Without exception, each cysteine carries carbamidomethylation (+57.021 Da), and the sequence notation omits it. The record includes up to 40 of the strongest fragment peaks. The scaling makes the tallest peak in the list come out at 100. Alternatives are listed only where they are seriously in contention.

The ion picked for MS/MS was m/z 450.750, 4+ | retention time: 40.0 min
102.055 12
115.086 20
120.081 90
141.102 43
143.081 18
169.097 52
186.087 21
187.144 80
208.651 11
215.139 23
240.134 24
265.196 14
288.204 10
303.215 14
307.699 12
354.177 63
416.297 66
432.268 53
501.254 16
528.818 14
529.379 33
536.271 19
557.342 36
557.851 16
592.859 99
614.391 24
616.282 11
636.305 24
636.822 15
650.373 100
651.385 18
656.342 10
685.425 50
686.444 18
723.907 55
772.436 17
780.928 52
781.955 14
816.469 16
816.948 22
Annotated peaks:
  303.215 y2 +RK
  416.297 y3 +L
  208.651 y3^2+
  529.379 y4 +I
  265.196 y4^2+
  557.342 y9^2+
  592.859 y10^2+ +A
  650.373 y11^2+ +D
  723.907 y12^2+ +F
  780.928 y13^2+ +N
  169.097 b2 +PA
  240.134 b3 +A
  354.177 b4 +N
  636.305 b12^2+
  141.102 a2
  115.086 int AA-CO
  143.081 int AA
  186.087 int AN
  102.055 immonium E
  120.081 immonium F
Leading candidate: PAANFDAIRDAEILRK
Confidence: 99%
Other candidates: none
Molecular formula: C79H130N24O24
Calculated monoisotopic mass: 1798.9690 Da
Explained intensity: 65%
Cleavages seen: 9 of 15
Species: Homo sapiens

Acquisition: The sample is from Homo sapiens. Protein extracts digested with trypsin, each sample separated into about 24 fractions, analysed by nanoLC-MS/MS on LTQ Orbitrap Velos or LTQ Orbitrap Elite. Enzyme: trypsin. The fragments were produced by HCD.